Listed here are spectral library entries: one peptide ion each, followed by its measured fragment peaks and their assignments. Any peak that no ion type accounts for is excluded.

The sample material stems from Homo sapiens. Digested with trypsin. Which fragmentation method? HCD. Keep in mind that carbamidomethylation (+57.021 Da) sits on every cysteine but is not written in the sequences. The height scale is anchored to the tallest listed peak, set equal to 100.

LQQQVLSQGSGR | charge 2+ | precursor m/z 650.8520
- 112.087 ... 5 "Imm-R-NH3"
- 158.092 ... 8 "y1-NH3"
- 175.119 ... 39 "y1"
- 200.139 ... 5 "internal QV-CO"
- 201.123 ... 6 "internal LS"
- 214.155 ... 4 "a2"
- 225.123 ... 19 "b2-NH3"
- 228.134 ... 5 "internal QV"
- 229.129 ... 4 "internal QQ-CO"
- 232.140 ... 5 "y2"
- 242.150 ... 42 "b2"
- 257.124 ... 28 "internal QQ"
- 311.171 ... 5 "internal LSQ-H2O"
- 329.182 ... 5 "internal LSQ"
- 342.213 ... 4 "a3"
- 344.172 ... 5 "y7-NH3^2"
- 353.182 ... 6 "b3-NH3"
- 356.192 ... 6 "internal QQV"
- 359.167 ... 4 "y4-NH3"
- 370.208 ... 14 "b3"
- 376.193 ... 19 "y4"
- 385.182 ... 4 "internal QQQ"
- 487.226 ... 7 "y5-NH3"
- 498.268 ... 6 "b4"
- 504.252 ... 17 "y5"
- 521.273 ... 23 "y10-H2O^2"
- 574.259 ... 6 "y6-NH3"
- 585.303 ... 16 "y11-H2O^2"
- 591.284 ... 64 "y6"
- 687.338 ... 5 "y7-NH3"
- 704.368 ... 100 "y7"
- 803.437 ... 69 "y8"
- 913.476 ... 6 "y9-H2O"
- 914.473 ... 7 "y9-NH3"
- 931.494 ... 52 "y9"
- 1041.542 ... 8 "y10-H2O"
- 1042.527 ... 18 "y10-NH3"
- 1059.553 ... 92 "y10"
- 1170.587 ... 11 "y11-NH3"
Estimated probability: 0.99

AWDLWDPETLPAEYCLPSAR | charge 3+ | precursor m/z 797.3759
- 102.056 ... 4 "Imm-E"
- 136.076 ... 14 "Imm-Y"
- 141.102 ... 14 "internal PA-CO"
- 159.092 ... 10 "Imm-W"
- 169.097 ... 23 "internal PA"
- 175.119 ... 11 "y1"
- 201.124 ... 6 "internal DL-CO"
- 213.087 ... 4 "internal DP"
- 227.103 ... 12 "internal PE"
- 229.119 ... 4 "internal DL"
- 230.129 ... 12 "a2"
- 258.124 ... 21 "b2"
- 298.140 ... 25 "internal PAE"
- 310.140 ... 18 "internal PET-H2O"
- 328.151 ... 14 "internal PET"
- 333.189 ... 4 "y3"
- 373.151 ... 50 "b3"
- 413.213 ... 4 "y4-NH3"
- 415.199 ... 9 "internal WDL"
- 430.242 ... 57 "y4"
- 441.238 ... 5 "internal PETL"
- 443.178 ... 5 "internal DPET"
- 458.240 ... 5 "a4"
- 461.203 ... 6 "internal PAEY"
- 486.235 ... 19 "b4"
- 530.225 ... 8 "internal DLWD"
- 543.326 ... 21 "y5"
- 582.280 ... 46 "y10^2"
- 621.231 ... 4 "internal PAEYC"
- 638.823 ... 4 "y11^2"
- 644.318 ... 6 "a5"
- 672.315 ... 12 "b5"
- 703.357 ... 36 "y6"
- 787.340 ... 13 "b6"
- 802.391 ... 3 "y14^2"
- 866.420 ... 40 "y7"
- 995.462 ... 26 "y8"
- 1066.500 ... 20 "y9"
- 1096.476 ... 5 "b9-H2O"
- 1114.485 ... 7 "b9"
- 1163.553 ... 100 "y10"
- 1209.564 ... 4 "b10-H2O"
- 1227.573 ... 6 "b10"
- 1276.640 ... 5 "y11"
- 1377.688 ... 3 "y12"
Estimated probability: 0.99

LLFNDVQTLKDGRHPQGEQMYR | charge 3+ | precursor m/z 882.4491
- 101.072 ... 7 "Imm-Q"
- 110.072 ... 10 "Imm-H"
- 120.081 ... 66 "Imm-F"
- 136.076 ... 33 "Imm-Y"
- 175.120 ... 41 "y1"
- 199.181 ... 100 "a2"
- 227.176 ... 60 "b2"
- 299.139 ... 7 "y4^2"
- 377.147 ... 32 "internal FND"
- 597.281 ... 12 "y4"
- 671.310 ... 10 "y11-NH3^2"
- 679.827 ... 92 "y11^2"
- 680.327 ... 97 "y11^2 isotope"
- 737.338 ... 30 "y12^2"
- 783.344 ... 9 "y6"
- 801.381 ... 52 "y13^2"
- 807.058 ... 54 "y20^3"
- 807.393 ... 97 "y20^3 isotope"
- 857.924 ... 11 "y14^2"
- 876.780 ... 12 "prec-NH3^3"
- 877.112 ... 35 "prec-NH3^3 isotope"
- 908.452 ... 57 "y15^2"
- 914.447 ... 7 "b8-NH3"
- 963.974 ... 22 "y16-NH3^2"
- 972.477 ... 64 "y16^2"
- 1008.456 ... 32 "y8"
- 1013.506 ... 13 "y17-NH3^2"
- 1022.005 ... 44 "y17^2"
- 1079.529 ... 27 "y18^2"
- 1128.030 ... 10 "y19-NH3^2"
- 1136.556 ... 40 "y19^2"
- 1201.575 ... 12 "y20-NH3^2"
- 1202.073 ... 24 "y20-NH3^2 isotope"
- 1210.088 ... 72 "y20^2"
- 1266.624 ... 8 "y21^2"
- 1358.641 ... 23 "y11"
Estimated probability: 0.99

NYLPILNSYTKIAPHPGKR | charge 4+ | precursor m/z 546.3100
- 110.072 ... 12 "Imm-H"
- 136.076 ... 49 "Imm-Y"
- 141.102 ... 4 "internal AP-CO"
- 169.097 ... 3 "internal AP"
- 175.119 ... 33 "y1"
- 183.149 ... 86 "internal LP-CO"
- 186.123 ... 3 "internal GK"
- 211.144 ... 43 "internal LP"
- 228.135 ... 4 "internal LN"
- 229.147 ... 5 "y4^2"
- 230.150 ... 5 "internal TK"
- 235.119 ... 9 "internal PH"
- 250.118 ... 100 "a2"
- 261.087 ... 11 "b2-NH3"
- 278.113 ... 33 "b2"
- 283.176 ... 3 "internal PGK"
- 297.156 ... 4 "internal LNS-H2O"
- 315.166 ... 3 "internal LNS"
- 324.228 ... 10 "internal LPI"
- 346.204 ... 9 "y6^2"
- 360.234 ... 3 "y3"
- 373.187 ... 17 "b3-H2O"
- 374.171 ... 13 "b3-NH3"
- 391.196 ... 46 "b3"
- 438.270 ... 9 "y8^2"
- 440.263 ... 4 "y4-NH3"
- 457.287 ... 64 "y4"
- 466.195 ... 3 "internal NSYT"
- 490.269 ... 4 "y13^3"
- 527.962 ... 9 "y14^3"
- 552.837 ... 4 "y10^2"
- 565.658 ... 4 "y15^3"
- 594.348 ... 4 "y5"
- 598.013 ... 14 "y16^3"
- 598.348 ... 27 "y16^3 isotope"
- 674.379 ... 3 "y6-NH3"
- 677.884 ... 3 "y12^2"
- 691.399 ... 55 "y6"
- 726.385 ... 5 "y13-NH3^2"
- 734.901 ... 16 "y13^2"
- 745.399 ... 3 "y7-NH3"
- 762.433 ... 37 "y7"
- 791.448 ... 40 "y14^2"
- 847.986 ... 8 "y15^2"
- 875.523 ... 20 "y8"
Estimated probability: 0.99

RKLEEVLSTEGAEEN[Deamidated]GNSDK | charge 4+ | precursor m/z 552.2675
- 147.112 ... 21 "y1"
- 159.076 ... 15 "internal EG-CO"
- 173.128 ... 5 "internal LS-CO"
- 183.112 ... 5 "internal LS-H2O"
- 187.071 ... 17 "internal EG"
- 201.123 ... 11 "internal LS"
- 213.086 ... 12 "internal TE-H2O"
- 231.096 ... 12 "internal TE"
- 241.081 ... 18 "internal EE-H2O"
- 259.092 ... 11 "internal EE"
- 262.137 ... 8 "y2"
- 288.118 ... 6 "internal TEG"
- 349.171 ... 18 "y3"
- 378.223 ... 12 "b6^2"
- 434.765 ... 5 "b7^2"
- 463.216 ... 10 "y4"
- 469.277 ... 10 "b8-H2O^2"
- 478.282 ... 9 "b8^2"
- 519.799 ... 17 "b9-H2O^2"
- 520.232 ... 29 "y5"
- 528.805 ... 10 "b9^2"
- 593.326 ... 9 "b10^2"
- 612.833 ... 5 "b11-H2O^2"
- 618.229 ... 9 "y6-NH3"
- 621.839 ... 46 "b11^2"
- 635.261 ... 100 "y6"
- 648.348 ... 5 "b12-H2O^2"
- 656.367 ... 11 "b5"
- 657.354 ... 11 "b12^2"
- 746.288 ... 39 "y7-H2O"
- 755.434 ... 14 "b6"
- 764.300 ... 67 "y7"
- 777.887 ... 24 "b14-NH3^2"
- 840.529 ... 5 "a7"
- 868.519 ... 24 "b7"
- 875.334 ... 23 "y8-H2O"
- 893.347 ... 39 "y8"
- 955.554 ... 14 "b8"
- 1021.403 ... 9 "y10"
Estimated probability: 0.98